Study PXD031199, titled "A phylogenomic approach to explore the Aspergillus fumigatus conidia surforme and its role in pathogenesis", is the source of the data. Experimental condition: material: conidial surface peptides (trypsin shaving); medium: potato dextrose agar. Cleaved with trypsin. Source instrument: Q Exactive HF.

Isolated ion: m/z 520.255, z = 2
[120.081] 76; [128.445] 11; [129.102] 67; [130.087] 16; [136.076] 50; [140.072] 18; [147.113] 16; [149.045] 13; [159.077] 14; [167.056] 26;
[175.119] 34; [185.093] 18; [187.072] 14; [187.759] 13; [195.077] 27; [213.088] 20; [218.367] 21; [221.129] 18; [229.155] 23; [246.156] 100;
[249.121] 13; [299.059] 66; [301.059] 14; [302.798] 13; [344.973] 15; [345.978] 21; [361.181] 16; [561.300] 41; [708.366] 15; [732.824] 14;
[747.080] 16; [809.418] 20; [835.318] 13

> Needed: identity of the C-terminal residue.
Arginine (R)

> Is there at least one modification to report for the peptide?
No, none.

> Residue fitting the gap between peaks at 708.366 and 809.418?
Peak-to-peak difference 101.052; matches threonine (T), residue mass 101.048.

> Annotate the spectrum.
175.119: y1+ +R
246.156: y2+ +A
361.181: y3+ +D
561.300: y5+ +TV
708.366: y6+ +F
809.418: y7+ +T
213.088: b2-H2O+
120.081: imm(F)

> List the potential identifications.
ETTFTVDAR, 99%

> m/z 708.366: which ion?
m/z 708.366 is assigned as y6+, that is, the last 6 residues (FTVDAR), charge 1+.

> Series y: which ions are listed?
y1, y2, y3, y5, y6 and y7.